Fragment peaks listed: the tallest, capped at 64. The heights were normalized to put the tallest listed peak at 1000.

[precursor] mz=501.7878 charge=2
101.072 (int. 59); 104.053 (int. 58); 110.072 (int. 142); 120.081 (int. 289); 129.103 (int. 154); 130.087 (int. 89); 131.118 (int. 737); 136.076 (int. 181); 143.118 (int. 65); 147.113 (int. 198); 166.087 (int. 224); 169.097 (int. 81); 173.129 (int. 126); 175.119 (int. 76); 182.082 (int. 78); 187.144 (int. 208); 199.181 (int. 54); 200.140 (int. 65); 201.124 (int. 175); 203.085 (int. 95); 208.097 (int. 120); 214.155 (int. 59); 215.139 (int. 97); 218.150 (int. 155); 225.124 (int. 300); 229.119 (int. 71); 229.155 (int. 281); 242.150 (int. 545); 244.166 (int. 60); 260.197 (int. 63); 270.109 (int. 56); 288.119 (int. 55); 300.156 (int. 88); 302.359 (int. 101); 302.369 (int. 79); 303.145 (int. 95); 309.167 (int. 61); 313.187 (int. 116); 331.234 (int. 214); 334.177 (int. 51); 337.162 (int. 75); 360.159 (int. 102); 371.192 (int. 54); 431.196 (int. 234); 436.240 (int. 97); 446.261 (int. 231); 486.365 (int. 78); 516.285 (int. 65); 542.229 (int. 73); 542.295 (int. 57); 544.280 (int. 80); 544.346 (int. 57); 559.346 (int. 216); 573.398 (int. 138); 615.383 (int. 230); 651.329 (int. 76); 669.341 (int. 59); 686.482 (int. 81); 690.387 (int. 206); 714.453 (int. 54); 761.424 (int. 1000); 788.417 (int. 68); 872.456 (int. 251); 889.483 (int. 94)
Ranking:
- LQAMIDLAK (confidence 99%)
Precursor mass error: +3.1 ppm; Cleavages seen: 8 of 8
Peaks accounted for:
101.072 (int. 59) immonium Q; 104.053 (int. 58) immonium M; 110.072 (int. 142) ?; 120.081 (int. 289) ?; 129.103 (int. 154) y1-H2O+; 130.087 (int. 89) y1-NH3+; 131.118 (int. 737) ?; 136.076 (int. 181) ?; 143.118 (int. 65) ?; 147.113 (int. 198) y1+; 166.087 (int. 224) ?; 169.097 (int. 81) ?; 173.129 (int. 126) ?; 175.119 (int. 76) ?; 182.082 (int. 78) ?; 187.144 (int. 208) ?; 199.181 (int. 54) ?; 200.140 (int. 65) y2-H2O+; 201.124 (int. 175) y2-NH3+; 203.085 (int. 95) AM internal; 208.097 (int. 120) ?; 214.155 (int. 59) a2+; 215.139 (int. 97) ?; 218.150 (int. 155) y2+; 225.124 (int. 300) b2-NH3+; 229.119 (int. 71) ID internal; 229.155 (int. 281) ?; 242.150 (int. 545) b2+; 244.166 (int. 60) ?; 260.197 (int. 63) ?; 270.109 (int. 56) ?; 288.119 (int. 55) ?; 300.156 (int. 88) DLA internal; 302.359 (int. 101) ?; 302.369 (int. 79) ?; 303.145 (int. 95) ?; 309.167 (int. 61) ?; 313.187 (int. 116) b3+; 331.234 (int. 214) y3+; 334.177 (int. 51) ?; 337.162 (int. 75) ?; 360.159 (int. 102) MID internal; 371.192 (int. 54) ?; 431.196 (int. 234) AMID internal; 436.240 (int. 97) y8-H2O++; 446.261 (int. 231) y4+; 486.365 (int. 78) ?; 516.285 (int. 65) ?; 542.229 (int. 73) ?; 542.295 (int. 57) ?; 544.280 (int. 80) ?; 544.346 (int. 57) ?; 559.346 (int. 216) y5+; 573.398 (int. 138) ?; 615.383 (int. 230) ?; 651.329 (int. 76) ?; 669.341 (int. 59) ?; 686.482 (int. 81) ?; 690.387 (int. 206) y6+; 714.453 (int. 54) ?; 761.424 (int. 1000) y7+; 788.417 (int. 68) ?; 872.456 (int. 251) y8-NH3+; 889.483 (int. 94) y8+

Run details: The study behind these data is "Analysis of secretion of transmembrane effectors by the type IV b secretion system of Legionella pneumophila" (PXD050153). Sample source (organism): Legionella pneumophila. Proteolysis: trypsin. Instrument: Q Exactive (fragmentation by HCD).